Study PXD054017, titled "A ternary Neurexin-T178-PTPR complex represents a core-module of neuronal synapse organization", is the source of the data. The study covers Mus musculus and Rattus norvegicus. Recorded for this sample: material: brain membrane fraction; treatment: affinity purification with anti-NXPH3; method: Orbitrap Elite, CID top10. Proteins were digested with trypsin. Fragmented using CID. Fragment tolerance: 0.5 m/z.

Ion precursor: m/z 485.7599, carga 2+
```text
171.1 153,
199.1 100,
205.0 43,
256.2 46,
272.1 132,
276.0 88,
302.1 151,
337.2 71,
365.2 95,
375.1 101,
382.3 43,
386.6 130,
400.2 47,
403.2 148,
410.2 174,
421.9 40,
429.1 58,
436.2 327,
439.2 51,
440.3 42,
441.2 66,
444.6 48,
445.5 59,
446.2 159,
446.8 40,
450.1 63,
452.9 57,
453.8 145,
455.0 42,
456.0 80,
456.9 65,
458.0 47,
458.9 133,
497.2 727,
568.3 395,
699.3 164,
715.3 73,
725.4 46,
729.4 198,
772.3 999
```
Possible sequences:
- VVGM[Oxidation]APGAPR | firm
PTMs: oxidation on M4; Calculated mass: 969.5066 Da
What each peak is:
  171.1 a2
  199.1 b2
  256.2 b3
  272.1 y2
  375.1 a4
  382.3 y4-H2O
  386.6 y8++
  400.2 y4
  403.2 b4
  436.2 y9++
  446.2 a5
  497.2 y5
  568.3 y6
  699.3 b8
  715.3 y7
  772.3 y8